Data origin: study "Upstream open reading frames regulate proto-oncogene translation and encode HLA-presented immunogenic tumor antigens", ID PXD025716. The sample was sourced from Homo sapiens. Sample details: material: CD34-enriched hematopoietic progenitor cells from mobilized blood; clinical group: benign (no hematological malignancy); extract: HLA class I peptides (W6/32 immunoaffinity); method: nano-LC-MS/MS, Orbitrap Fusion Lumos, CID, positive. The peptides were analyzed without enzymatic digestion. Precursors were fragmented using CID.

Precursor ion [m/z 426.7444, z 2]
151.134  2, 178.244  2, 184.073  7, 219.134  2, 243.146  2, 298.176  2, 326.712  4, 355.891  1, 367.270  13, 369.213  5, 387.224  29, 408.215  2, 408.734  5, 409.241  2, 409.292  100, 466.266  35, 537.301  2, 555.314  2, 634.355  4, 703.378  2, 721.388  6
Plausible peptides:
- SPLPAPASL (confidence 75%)
- LSPAPPASL (confidence 10%)
Observed mass: 851.474 Da
Fragment ions for the first candidate:
y2 219.134
b3 298.176
y4-18 369.213
y4 387.224
b5 466.266
y6-18 537.301
y6 555.314
b7 634.355
b8-18 703.378
b8 721.388